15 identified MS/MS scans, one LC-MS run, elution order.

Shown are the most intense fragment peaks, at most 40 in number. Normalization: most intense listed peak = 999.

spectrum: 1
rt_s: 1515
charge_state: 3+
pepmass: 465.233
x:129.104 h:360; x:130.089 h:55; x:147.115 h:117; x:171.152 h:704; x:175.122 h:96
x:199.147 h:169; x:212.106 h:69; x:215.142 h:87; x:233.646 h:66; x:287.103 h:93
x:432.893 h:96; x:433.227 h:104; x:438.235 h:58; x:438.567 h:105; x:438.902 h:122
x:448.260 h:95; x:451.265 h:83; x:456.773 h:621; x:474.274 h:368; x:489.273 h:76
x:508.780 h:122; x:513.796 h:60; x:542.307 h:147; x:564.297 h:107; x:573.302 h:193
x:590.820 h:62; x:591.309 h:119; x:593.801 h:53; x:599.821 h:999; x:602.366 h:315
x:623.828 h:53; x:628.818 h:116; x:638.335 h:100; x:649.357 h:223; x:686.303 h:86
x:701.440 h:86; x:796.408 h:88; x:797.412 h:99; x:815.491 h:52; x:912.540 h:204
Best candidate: M[+15.9949]TEDNGKLDQVK
Chance of being right: 90%
Order not fixed by the main ion series: N5-L8, D9-V11
Annotation: 147.12 [y1 +K]; 489.27 [y4 +DQV]; 451.27 [y8^2]; 508.78 [y9^2 +D]; 573.30 [y10^2 +E]; 623.83 [y11^2 +T]; 129.10 [y1-18]; 130.09 [y1-17]; 564.30 [y10-18^2]

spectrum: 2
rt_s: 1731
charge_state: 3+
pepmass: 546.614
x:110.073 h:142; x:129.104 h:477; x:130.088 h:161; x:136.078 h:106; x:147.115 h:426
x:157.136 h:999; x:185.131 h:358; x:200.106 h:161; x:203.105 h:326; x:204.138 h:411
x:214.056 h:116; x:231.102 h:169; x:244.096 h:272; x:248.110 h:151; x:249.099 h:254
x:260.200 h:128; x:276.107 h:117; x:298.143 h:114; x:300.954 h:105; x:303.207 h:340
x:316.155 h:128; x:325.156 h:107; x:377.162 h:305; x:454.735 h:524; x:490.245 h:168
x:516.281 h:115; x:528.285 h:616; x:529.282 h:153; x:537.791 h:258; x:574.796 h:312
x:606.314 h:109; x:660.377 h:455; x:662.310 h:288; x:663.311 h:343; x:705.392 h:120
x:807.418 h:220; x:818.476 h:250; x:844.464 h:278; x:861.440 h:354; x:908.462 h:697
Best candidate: [-17.0265]-QHQLPPHDVSPSQGK
Chance of being right: 90%
Order not fixed by the main ion series: Q1-H2, P5-S10, P11-Q13
Annotation: 147.12 [y1 +K]; 204.14 [y2 +G]; 516.28 [y5 +PSQ]; 574.80 [y11^2]; 249.10 [b2 +[-17.0265]-QH]; 377.16 [b3 +Q]; 490.25 [b4 +L]; 129.10 [y1-18]; 130.09 [y1-17]; 110.07 [imm. H]

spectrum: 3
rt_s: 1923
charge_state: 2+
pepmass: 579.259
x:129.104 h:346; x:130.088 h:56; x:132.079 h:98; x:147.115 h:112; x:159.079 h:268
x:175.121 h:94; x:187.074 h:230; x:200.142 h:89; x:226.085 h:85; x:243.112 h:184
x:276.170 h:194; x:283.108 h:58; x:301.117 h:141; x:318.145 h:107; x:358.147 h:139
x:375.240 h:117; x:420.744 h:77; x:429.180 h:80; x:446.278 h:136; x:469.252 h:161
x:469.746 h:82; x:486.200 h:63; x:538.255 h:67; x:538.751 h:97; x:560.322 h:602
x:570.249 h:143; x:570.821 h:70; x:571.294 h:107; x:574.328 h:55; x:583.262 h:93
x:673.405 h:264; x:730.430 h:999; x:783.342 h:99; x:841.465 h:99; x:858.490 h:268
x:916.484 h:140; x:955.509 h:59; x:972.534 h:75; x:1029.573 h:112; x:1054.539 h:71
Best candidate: QVM[+15.9949]AEFC[+57.0215]EK
Chance of being right: 90%
Order not fixed by the main ion series: Q1-M3, A4-E5, F6-E8
Annotation: 147.12 [y1 +K]; 583.26 [y4 +FC[+57.0215]E]; 783.34 [y6 +AE]; 130.09 [y1-17]; 358.15 [b3-17]; 429.18 [b4-17]; 200.14 [a2]; 570.25 [precursor-18^2]

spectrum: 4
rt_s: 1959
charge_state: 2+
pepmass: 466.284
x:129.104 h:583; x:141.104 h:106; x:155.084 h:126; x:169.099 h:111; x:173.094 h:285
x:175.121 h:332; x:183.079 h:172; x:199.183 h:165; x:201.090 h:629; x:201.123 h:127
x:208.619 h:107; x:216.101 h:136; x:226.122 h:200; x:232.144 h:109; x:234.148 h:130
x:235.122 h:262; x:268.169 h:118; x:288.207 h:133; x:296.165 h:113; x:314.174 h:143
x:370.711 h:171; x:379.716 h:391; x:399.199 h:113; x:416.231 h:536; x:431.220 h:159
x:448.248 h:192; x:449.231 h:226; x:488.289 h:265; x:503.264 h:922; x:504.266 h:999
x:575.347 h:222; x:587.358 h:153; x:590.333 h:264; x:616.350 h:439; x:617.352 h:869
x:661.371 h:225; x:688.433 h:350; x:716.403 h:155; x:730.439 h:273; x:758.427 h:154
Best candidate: DKLVELSK
Chance of being right: 90%
Order not fixed by the main ion series: D1-K2, V4-L6, S7-K8
Annotation: 234.15 [y2 +SK]; 575.35 [y5 +VEL]; 688.43 [y6 +L]; 226.12 [b2-18]

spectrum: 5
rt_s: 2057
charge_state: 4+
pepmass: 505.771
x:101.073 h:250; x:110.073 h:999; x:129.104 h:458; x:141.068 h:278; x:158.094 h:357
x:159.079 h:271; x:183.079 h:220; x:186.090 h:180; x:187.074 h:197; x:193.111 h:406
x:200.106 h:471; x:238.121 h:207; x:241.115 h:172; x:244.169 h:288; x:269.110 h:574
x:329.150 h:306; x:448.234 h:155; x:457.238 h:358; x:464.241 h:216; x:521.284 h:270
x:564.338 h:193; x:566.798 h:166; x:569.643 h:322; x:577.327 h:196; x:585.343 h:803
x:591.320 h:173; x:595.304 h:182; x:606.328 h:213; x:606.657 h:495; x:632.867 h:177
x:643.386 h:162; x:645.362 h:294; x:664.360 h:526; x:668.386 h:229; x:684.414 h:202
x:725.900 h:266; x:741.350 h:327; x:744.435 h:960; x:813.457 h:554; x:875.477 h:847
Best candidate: NAQGAQDAHEAIRPSSVLR
Chance of being right: 90%
Order not fixed by the main ion series: N1-A2, G4-Q6, E10-R19
Annotation: 564.34 [y10^2]; 632.87 [y11^2 +H]; 668.39 [y12^2 +A]; 725.90 [y13^2 +D]; 569.64 [y16^3 +GAQ]; 186.09 [b2 +NA]; 158.09 [a2]; 101.07 [imm. Q]; 110.07 [imm. H]
Likely interfering peptide: GEAKPEELSIETSK [z=3] - 187.07 [b2]; 464.24 [y4]; 577.33 [y5]; 664.36 [y6]; 741.35 [b7]

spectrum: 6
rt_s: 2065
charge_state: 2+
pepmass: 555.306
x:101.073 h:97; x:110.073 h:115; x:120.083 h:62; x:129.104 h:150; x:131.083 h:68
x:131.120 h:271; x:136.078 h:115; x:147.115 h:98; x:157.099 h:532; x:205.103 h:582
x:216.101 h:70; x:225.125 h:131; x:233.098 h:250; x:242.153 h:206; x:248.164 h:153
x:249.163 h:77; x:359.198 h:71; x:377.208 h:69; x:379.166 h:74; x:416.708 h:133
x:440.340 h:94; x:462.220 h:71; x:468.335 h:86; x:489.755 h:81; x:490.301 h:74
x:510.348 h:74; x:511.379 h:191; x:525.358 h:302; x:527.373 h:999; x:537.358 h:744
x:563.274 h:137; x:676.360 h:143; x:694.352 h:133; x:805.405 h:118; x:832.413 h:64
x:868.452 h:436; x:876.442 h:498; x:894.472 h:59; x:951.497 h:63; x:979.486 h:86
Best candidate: LQSYQIETK
Chance of being right: 90%
Order not fixed by the main ion series: L1-Q2, S3-I6
Annotation: 147.12 [y1 +K]; 248.16 [y2 +T]; 377.21 [y3 +E]; 868.45 [y7]; 242.15 [b2 +LQ]; 129.10 [y1-18]; 359.20 [y3-18]; 979.49 [y8-17]; 489.76 [y8-18^2]; 225.13 [b2-17]; 101.07 [imm. Q]; 136.08 [imm. Y]
Likely interfering peptide: TMAELTGEEK [z=2] - 233.10 [b2]; 563.27 [y5]; 676.36 [y6]; 805.41 [y7]; 876.44 [y8]

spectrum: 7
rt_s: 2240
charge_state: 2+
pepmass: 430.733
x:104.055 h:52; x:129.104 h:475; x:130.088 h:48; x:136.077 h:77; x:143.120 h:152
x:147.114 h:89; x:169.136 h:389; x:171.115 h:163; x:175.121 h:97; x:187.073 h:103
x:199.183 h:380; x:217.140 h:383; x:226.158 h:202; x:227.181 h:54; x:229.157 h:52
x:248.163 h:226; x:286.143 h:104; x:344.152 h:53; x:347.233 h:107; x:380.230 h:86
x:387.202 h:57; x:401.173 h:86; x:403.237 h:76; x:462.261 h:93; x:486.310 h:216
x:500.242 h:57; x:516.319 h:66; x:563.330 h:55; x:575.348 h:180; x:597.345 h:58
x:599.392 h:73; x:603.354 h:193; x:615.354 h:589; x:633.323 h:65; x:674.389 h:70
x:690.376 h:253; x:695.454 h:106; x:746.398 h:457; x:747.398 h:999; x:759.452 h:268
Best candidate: DAANALTGK
Chance of being right: 90%
Order not fixed by the main ion series: D1-A2, N4-G8
Annotation: 147.11 [y1 +K]; 603.35 [y6]; 674.39 [y7 +A]; 187.07 [b2 +DA]; 130.09 [y1-17]

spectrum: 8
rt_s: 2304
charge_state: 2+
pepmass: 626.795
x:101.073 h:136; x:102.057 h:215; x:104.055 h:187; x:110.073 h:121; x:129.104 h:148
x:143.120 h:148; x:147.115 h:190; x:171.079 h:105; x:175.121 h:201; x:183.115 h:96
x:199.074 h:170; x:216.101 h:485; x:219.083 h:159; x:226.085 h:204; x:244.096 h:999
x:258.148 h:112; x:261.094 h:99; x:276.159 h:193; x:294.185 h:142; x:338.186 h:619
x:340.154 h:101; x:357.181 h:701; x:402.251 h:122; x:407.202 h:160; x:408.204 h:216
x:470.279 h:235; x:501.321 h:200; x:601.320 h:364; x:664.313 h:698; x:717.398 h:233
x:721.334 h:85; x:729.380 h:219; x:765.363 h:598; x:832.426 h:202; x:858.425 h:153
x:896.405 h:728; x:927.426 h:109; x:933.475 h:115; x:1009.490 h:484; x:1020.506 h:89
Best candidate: NELMTPNDYR
Chance of being right: 99%
Order not fixed by the main ion series: N1-E2, P6-D8
Annotation: 175.12 [y1 +R]; 338.19 [y2 +Y]; 664.31 [y5 +PND]; 765.36 [y6 +T]; 896.41 [y7 +M]; 1009.49 [y8 +L]; 244.10 [b2 +NE]; 357.18 [b3 +L]; 226.09 [b2-18]; 340.15 [b3-17]; 216.10 [a2]; 102.06 [imm. E]; 104.06 [imm. M]
Likely interfering peptide: RLEAMQESTDSEVQVR [z=3] - 402.25 [y3]; 470.28 [b4]; 501.32 [y4]; 601.32 [b5]; 717.40 [y6]; 729.38 [b6]; 832.43 [y7]; 858.43 [b7]; 933.48 [y8]; 1020.51 [y9]

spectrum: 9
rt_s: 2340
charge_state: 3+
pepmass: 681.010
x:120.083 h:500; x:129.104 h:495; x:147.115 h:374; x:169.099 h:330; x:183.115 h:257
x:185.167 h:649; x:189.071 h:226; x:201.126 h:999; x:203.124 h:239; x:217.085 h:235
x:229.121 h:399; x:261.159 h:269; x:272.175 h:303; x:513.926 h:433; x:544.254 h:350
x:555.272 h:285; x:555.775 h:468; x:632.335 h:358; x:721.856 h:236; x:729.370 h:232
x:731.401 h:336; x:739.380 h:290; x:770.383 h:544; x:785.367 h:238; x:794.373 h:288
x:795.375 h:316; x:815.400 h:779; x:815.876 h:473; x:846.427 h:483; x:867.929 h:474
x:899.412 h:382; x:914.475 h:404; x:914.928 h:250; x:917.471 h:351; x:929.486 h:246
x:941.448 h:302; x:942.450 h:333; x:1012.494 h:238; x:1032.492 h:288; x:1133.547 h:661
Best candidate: VLPTPM[+15.9949]M[+15.9949]NIINGGSHADNK
Chance of being right: 90%
Order not fixed by the main ion series: V1-L2, P3-T4, P5-I9, G12-D17
Annotation: 147.12 [y1 +K]; 261.16 [y2 +N]; 785.37 [y8]; 899.41 [y9 +N]; 1012.49 [y10 +I]; 815.88 [y15^2]; 914.93 [y17^2 +PT]; 129.10 [y1-18]; 185.17 [a2]

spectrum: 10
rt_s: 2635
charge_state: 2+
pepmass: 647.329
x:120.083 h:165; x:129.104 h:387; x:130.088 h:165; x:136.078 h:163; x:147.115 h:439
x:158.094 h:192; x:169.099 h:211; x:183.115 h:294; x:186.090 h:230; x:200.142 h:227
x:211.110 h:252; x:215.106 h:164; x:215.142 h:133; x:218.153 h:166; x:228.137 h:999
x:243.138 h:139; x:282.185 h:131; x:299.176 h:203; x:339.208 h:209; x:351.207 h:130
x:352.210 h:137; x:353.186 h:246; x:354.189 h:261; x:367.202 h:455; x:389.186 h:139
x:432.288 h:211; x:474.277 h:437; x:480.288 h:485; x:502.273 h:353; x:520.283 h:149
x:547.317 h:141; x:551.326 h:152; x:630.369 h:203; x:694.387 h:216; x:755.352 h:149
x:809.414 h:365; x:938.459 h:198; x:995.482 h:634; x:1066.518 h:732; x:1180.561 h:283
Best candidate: INAGEDFDTLAK
Chance of being right: 99%
Order not fixed by the main ion series: T9-L10
Annotation: 147.12 [y1 +K]; 218.15 [y2 +A]; 432.29 [y4 +TL]; 547.32 [y5 +D]; 694.39 [y6 +F]; 809.41 [y7 +D]; 938.46 [y8 +E]; 995.48 [y9 +G]; 1066.52 [y10 +A]; 1180.56 [y11 +N]; 228.14 [b2 +IN]; 299.18 [b3 +A]; 129.10 [y1-18]; 130.09 [y1-17]; 211.11 [b2-17]; 200.14 [a2]; 158.09 [internal NA-28]; 186.09 [internal NA]; 215.14 [internal TL]; 120.08 [imm. F]

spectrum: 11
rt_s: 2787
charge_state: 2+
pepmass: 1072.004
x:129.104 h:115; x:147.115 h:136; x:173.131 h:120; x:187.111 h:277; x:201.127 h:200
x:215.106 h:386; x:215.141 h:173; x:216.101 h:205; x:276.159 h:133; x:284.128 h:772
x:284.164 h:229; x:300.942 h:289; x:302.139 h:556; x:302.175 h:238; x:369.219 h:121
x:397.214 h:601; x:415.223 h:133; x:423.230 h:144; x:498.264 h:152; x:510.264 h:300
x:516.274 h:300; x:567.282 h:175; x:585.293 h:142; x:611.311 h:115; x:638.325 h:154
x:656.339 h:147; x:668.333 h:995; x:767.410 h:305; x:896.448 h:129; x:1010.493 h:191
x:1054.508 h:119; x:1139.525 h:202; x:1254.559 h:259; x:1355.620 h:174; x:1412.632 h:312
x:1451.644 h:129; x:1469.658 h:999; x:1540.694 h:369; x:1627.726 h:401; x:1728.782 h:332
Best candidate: DVSITSAGGTDENEVGTSFEK
Chance of being right: 99%
Order not fixed by the main ion series: D1-V2
Annotation: 147.12 [y1 +K]; 276.16 [y2 +E]; 423.23 [y3 +F]; 510.26 [y4 +S]; 611.31 [y5 +T]; 668.33 [y6 +G]; 767.41 [y7 +V]; 896.45 [y8 +E]; 1010.49 [y9 +N]; 1139.53 [y10 +E]; 1254.56 [y11 +D]; 1355.62 [y12 +T]; 1412.63 [y13 +G]; 1469.66 [y14 +G]; 1540.69 [y15 +A]; 1627.73 [y16 +S]; 1728.78 [y17 +T]; 215.11 [b2 +DV]; 302.14 [b3 +S]; 415.22 [b4 +I]; 516.27 [b5 +T]; 129.10 [y1-18]; 1451.64 [y14-18]; 284.13 [b3-18]; 397.21 [b4-18]; 498.26 [b5-18]; 585.29 [b6-18]; 656.34 [b7-18]; 187.11 [a2]; 173.13 [internal SI-28]; 201.13 [internal SI]; 215.14 [internal IT]; 216.10 [internal SAG]; 284.16 [internal SIT-18]; 302.18 [internal SIT]

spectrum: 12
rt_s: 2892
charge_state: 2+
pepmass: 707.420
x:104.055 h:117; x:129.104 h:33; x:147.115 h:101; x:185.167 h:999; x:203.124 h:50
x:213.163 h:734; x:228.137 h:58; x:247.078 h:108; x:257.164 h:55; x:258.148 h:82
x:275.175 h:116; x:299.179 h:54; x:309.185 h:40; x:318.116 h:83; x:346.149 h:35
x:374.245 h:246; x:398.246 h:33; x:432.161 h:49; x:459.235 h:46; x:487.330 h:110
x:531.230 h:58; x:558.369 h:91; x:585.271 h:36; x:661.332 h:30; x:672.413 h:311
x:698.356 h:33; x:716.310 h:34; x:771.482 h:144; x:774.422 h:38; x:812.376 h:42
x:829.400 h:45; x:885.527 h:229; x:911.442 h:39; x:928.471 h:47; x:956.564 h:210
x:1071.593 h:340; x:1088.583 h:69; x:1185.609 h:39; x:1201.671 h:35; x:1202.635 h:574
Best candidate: VLLSGGIIQQETR
Chance of being right: 90%
Order not fixed by the main ion series: V1-L2, S4-I7, Q9-R13
Annotation: 661.33 [y5]; 774.42 [y6 +I]; 1088.58 [y10]; 1201.67 [y11 +L]; 213.16 [b2 +VL]; 185.17 [a2]; 228.14 [internal GGI]; 258.15 [internal LSG]
Likely interfering peptide: LVMDANVNAIVQK [z=2] - 147.12 [y1]; 275.18 [y2]; 374.25 [y3]; 459.24 [b4]; 487.33 [y4]; 558.37 [y5]; 672.41 [y6]; 771.48 [y7]; 885.53 [y8]; 928.47 [b9]; 956.56 [y9]; 1071.59 [y10]; 1202.64 [y11]

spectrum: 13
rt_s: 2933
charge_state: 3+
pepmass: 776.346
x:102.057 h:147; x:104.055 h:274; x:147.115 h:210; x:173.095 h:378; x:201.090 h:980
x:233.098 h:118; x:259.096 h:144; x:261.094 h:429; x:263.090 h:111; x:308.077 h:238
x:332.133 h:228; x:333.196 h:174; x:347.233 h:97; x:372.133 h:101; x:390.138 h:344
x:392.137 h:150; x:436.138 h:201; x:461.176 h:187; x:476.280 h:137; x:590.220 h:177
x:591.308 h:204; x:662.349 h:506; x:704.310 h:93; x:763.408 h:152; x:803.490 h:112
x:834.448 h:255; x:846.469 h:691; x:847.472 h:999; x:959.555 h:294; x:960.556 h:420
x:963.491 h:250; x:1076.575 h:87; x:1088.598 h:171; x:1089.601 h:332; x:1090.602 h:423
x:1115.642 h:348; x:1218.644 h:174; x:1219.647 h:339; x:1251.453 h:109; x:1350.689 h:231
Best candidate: VDGM[+15.9949]FHC[+57.0215]GDSELEATDTIWK
Chance of being right: 90%
Order not fixed by the main ion series: V1-E11, T15-I18
Annotation: 147.12 [y1 +K]; 333.20 [y2 +W]; 763.41 [y6]; 834.45 [y7 +A]; 963.49 [y8 +E]; 1076.58 [y9 +L]; 1251.45 [b11]; 102.06 [imm. E]; 104.06 [imm. M]
Likely interfering peptide: AEMEEIALADETVK [z=2] - 201.09 [b2]; 332.13 [b3]; 347.23 [y3]; 461.18 [b4]; 476.28 [y4]; 590.22 [b5]; 591.31 [y5]; 846.47 [y8]; 959.56 [y9]; 1088.60 [y10]

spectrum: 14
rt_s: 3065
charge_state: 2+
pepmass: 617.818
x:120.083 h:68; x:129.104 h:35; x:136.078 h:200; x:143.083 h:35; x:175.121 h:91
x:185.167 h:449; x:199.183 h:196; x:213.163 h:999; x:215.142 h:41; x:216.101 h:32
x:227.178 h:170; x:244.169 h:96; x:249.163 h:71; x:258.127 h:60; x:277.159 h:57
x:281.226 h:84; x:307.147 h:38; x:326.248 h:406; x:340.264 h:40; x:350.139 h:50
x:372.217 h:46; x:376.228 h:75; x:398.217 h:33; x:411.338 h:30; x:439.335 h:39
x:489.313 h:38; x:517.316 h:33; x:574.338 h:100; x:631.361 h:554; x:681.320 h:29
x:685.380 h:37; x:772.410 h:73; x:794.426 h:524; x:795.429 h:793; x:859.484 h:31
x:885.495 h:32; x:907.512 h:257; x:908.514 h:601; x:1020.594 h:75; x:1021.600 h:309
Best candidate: GEYIINWDPK
Chance of being right: 90%
Order not fixed by the main ion series: G1-Y3, I5-D8, P9-K10
Annotation: 244.17 [y2 +PK]; 772.41 [y6]; 885.50 [y7 +I]; 350.14 [b3 +GEY]; 136.08 [imm. Y]

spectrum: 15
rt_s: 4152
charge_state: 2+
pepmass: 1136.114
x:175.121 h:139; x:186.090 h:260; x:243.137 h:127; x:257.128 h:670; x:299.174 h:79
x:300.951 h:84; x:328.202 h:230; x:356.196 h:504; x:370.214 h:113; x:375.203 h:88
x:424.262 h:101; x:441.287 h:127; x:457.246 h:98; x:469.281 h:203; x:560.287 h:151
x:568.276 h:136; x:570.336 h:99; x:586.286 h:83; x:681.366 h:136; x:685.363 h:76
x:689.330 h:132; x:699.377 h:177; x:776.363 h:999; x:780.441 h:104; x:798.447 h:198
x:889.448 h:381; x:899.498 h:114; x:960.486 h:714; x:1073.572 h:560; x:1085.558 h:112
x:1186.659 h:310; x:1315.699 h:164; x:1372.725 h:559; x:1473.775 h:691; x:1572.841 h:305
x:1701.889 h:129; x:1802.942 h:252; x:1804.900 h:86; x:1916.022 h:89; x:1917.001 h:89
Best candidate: GQAVITEVTGEIIAISENAAER
Chance of being right: 99%
Order not fixed by the main ion series: G1-Q2, N18-A19, A20-E21
Annotation: 175.12 [y1 +R]; 375.20 [y3 +AE]; 560.29 [y5 +NA]; 689.33 [y6 +E]; 776.36 [y7 +S]; 889.45 [y8 +I]; 960.49 [y9 +A]; 1073.57 [y10 +I]; 1186.66 [y11 +I]; 1315.70 [y12 +E]; 1372.73 [y13 +G]; 1473.78 [y14 +T]; 1572.84 [y15 +V]; 1701.89 [y16 +E]; 1802.94 [y17 +T]; 1916.02 [y18 +I]; 186.09 [b2 +GQ]; 257.13 [b3 +A]; 356.20 [b4 +V]; 469.28 [b5 +I]; 570.34 [b6 +T]; 699.38 [b7 +E]; 798.45 [b8 +V]; 899.50 [b9 +T]; 1085.56 [b11 +GE]; 681.37 [b7-18]; 780.44 [b8-18]; 328.20 [a4]; 441.29 [a5]; 243.14 [internal EI]; 299.17 [internal QAV]

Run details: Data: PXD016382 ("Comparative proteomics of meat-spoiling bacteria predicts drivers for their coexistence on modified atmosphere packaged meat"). Experimental condition: material: bacterial cells; medium: meat simulation medium; time: exponential growth phase. Peptides were produced with trypsin as the protease. The mass spectrometer used was Q Exactive HF-X, with HCD as the fragmentation method.